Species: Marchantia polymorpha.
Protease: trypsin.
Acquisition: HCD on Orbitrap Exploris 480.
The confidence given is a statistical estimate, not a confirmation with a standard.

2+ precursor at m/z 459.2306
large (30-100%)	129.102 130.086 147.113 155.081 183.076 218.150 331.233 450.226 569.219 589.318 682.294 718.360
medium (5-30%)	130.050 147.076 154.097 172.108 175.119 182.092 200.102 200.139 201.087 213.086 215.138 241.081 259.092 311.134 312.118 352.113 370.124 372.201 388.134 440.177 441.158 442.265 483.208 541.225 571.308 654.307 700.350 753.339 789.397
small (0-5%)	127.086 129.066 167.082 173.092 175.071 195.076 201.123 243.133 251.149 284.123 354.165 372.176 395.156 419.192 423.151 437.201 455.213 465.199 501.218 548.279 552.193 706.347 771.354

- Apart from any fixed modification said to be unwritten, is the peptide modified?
  Modifications to report: none.

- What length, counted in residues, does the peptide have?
  8 residues long.

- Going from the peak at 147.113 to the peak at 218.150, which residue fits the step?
  They sit 71.037 apart, and that matches alanine (A) (residue mass 71.037).

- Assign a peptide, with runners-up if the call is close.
  1. QAEEELAK (high)

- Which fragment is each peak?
  147.11 y1; 218.15 y2; 331.23 y3; 589.32 y5; 718.36 y6; 789.40 y7; 200.10 b2; 771.35 b7; 129.10 y1-H2O; 130.09 y1-NH3; 200.14 y2-H2O; 201.12 y2-NH3; 442.27 y4-H2O; 571.31 y5-H2O; 700.35 y6-H2O; 182.09 b2-H2O; 183.08 b2-NH3; 311.13 b3-H2O; 312.12 b3-NH3; 440.18 b4-H2O; 441.16 b4-NH3; 569.22 b5-H2O; 753.34 b7-H2O; 172.11 a2; 450.23 precursor-H2O++; 173.09 int. AE-CO; 201.09 int. AE; 215.14 int. EL-CO; 241.08 int. EE-H2O; 243.13 int. EL; 259.09 int. EE; 354.17 int. EEL-H2O; 370.12 int. EEE-H2O; 372.18 int. EEL; 388.13 int. EEE; 501.22 int. EEEL

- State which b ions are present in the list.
  b2 and b7.